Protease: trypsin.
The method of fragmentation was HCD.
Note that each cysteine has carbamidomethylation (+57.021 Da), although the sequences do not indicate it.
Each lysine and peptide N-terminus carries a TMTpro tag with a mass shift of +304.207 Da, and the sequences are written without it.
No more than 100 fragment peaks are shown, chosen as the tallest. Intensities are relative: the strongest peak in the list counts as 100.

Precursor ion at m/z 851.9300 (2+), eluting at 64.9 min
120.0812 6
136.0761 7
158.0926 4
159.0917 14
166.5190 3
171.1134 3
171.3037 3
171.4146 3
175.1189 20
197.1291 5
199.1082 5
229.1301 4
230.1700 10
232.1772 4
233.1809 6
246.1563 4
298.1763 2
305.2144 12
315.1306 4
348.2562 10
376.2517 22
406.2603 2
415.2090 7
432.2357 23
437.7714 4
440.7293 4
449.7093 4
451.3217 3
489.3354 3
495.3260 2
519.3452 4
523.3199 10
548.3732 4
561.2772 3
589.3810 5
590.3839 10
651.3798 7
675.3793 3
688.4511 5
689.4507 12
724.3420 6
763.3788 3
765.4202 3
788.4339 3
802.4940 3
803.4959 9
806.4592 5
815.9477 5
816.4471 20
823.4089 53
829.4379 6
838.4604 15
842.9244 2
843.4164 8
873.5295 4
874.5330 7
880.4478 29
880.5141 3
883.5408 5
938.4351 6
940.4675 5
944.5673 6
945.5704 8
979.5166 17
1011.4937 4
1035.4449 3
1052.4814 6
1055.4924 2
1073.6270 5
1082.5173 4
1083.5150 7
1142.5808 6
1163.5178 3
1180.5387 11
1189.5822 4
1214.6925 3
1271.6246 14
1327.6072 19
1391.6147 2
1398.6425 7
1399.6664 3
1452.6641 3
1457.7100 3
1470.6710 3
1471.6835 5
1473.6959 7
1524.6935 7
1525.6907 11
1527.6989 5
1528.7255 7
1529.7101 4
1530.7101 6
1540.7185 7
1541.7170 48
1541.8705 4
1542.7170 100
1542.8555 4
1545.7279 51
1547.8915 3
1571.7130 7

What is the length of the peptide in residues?
Peptide length = 11 residues.

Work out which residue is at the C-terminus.
Arginine, i.e. R.

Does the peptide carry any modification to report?
No reportable modification.

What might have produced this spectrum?
AFQNDVYEWAR (confidence 99%)

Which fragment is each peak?
823.4089 y(6)
880.4478 b(5)
432.2357 y(3)
376.2517 b(1)
175.1189 y(1)
1327.6072 y(10)
979.5166 b(6)
1271.6246 b(8)
159.0917 imm W
305.2144 whole tag
1180.5387 y(9)
523.3199 b(2)
348.2562 a(1)
843.4164 precursor-NH3++
136.0761 imm Y
415.2090 y(3)-NH3
651.3798 b(3)
1142.5808 b(7)
120.0812 imm F
1052.4814 y(8)
938.4351 y(7)
724.3420 y(5)
229.1301 y(2)-NH3
246.1563 y(2)
158.0926 y(1)-NH3
765.4202 b(4)
1457.7100 b(9)
1163.5178 y(9)-NH3
1035.4449 y(8)-NH3
561.2772 y(4)
842.9244 precursor-H2O++
495.3260 a(2)

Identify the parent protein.
Stearoyl-CoA desaturase 2 (Scd2, P13011), residues 144 to 154 (shared; other genes: 3).

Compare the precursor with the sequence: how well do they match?
Error +1.1 ppm vs. calculated m/z 851.9291.